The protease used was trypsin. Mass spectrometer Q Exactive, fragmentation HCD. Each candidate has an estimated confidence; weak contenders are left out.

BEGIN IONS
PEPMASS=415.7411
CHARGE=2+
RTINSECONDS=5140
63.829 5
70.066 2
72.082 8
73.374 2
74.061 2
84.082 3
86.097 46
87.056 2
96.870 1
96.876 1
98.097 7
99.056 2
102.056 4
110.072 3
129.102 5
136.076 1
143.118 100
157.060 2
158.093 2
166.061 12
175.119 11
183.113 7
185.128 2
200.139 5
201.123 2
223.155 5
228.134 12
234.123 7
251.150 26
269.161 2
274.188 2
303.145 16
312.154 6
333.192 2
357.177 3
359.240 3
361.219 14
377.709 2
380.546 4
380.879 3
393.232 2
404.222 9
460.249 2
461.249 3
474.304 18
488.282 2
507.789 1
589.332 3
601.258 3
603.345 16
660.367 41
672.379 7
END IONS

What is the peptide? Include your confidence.
[+57.0215]-LGEISVR (highly likely)

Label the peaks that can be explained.
a1 143.118, L/I immonium 86.097, y6 660.367, y4 474.304, y5 603.345, y3 361.219, b2 228.134, y1 175.119, V immonium 72.082, int IS-18 183.113, a2 200.139, E immonium 102.056, b3 357.177, y1-17 158.093, int IS 201.123, y2 274.188

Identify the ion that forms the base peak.
The m/z 143.118 peak is a1, meaning the first residue (L), charge 1+, minus CO.